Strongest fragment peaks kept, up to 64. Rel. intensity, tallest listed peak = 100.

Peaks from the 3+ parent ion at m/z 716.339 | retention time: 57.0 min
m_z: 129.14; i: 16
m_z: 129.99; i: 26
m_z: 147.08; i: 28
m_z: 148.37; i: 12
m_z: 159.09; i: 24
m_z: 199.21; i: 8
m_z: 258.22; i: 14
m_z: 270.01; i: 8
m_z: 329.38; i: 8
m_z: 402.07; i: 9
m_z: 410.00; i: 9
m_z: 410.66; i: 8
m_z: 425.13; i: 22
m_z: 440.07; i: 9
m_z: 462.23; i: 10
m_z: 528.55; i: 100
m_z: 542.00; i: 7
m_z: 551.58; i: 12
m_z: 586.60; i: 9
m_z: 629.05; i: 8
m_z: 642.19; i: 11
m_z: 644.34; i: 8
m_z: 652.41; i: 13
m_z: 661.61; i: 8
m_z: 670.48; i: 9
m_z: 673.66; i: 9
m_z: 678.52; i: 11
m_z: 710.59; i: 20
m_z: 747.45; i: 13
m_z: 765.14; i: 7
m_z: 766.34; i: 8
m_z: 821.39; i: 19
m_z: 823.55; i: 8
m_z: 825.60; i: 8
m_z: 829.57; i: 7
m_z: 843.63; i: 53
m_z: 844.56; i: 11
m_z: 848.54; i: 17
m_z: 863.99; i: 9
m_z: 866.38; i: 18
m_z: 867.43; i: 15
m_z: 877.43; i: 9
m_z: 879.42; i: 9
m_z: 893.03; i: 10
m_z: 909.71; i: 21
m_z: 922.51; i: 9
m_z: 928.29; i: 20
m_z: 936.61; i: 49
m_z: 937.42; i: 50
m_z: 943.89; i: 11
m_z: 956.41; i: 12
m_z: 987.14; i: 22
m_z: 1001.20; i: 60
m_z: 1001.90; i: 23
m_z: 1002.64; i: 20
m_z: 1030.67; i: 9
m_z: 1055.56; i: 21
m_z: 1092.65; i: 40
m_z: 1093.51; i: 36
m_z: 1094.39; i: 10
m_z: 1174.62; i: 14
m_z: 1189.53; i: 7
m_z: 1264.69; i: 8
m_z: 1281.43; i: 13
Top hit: RNFMESTPEPRPNEWEK
Certainty: very strong, 99%
Other contenders: -
Formula: C93H139N27O30S
Intensity explained: 45%
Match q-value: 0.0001
Protein: Band 4.1-like protein 2 (EPB41L2, O43491)
Protein positions: 653-669
Organism: Homo sapiens
Order taken from the database: R1-S6, P8-E9, P12-E14
Assignments: 528.55 = y8^2+; 1001.20 = b16^2+; 843.63 = b14^2+; 936.61 = b15^2+; 1092.65 = b9; 147.08 = y1; 159.09 = imm W; 987.14 = y16-18^2+; 1055.56 = y8; 710.59 = precursor-18^3+; 866.38 = b7; 129.14 = a1 or y1-18; 258.22 = y2-18; 462.23 = y3; 673.66 = b11^2+; 765.14 = b6; 1189.53 = b10

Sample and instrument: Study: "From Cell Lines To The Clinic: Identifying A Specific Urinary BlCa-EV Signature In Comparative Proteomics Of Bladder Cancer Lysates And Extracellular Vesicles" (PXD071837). The sample derives from Homo sapiens. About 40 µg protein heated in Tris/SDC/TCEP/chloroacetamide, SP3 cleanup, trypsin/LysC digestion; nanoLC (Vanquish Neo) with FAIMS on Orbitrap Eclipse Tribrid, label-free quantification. enzyme=trypsin. Data were collected with HCD fragmentation on Orbitrap Eclipse. Fragment m/z values are accurate only to about 0.5.